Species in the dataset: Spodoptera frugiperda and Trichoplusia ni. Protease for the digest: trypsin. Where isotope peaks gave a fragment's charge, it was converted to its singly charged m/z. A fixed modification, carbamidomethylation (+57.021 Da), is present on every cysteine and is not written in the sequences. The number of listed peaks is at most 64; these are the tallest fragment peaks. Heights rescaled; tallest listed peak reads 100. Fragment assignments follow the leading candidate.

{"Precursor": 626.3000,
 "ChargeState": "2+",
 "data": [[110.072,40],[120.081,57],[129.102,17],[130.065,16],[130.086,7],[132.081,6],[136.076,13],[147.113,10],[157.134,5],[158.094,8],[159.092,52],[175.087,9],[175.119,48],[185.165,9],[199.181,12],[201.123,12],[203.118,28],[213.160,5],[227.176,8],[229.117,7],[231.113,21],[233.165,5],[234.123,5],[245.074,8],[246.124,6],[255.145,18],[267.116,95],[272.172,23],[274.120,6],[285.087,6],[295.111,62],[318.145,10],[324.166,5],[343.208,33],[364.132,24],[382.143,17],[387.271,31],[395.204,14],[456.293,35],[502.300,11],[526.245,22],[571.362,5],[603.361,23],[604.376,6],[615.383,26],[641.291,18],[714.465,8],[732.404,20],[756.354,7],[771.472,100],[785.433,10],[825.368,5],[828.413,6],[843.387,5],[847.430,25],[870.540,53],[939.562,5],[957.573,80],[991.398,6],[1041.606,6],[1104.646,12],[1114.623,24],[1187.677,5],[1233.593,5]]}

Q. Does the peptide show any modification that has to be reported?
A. Negative.

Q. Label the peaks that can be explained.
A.
m/z 175.119: y1 +R
m/z 272.172: y2 +P
m/z 343.208: y3 +A
m/z 456.293: y4 +L
m/z 603.361: y5 +F
m/z 732.404: y6 +E
m/z 847.430: y7 +D
m/z 158.094: y1-17
m/z 255.145: y2-17
m/z 120.081: imm(F)
m/z 159.092: imm(W)

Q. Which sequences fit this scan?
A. MSWDEFLAPR
Confidence: high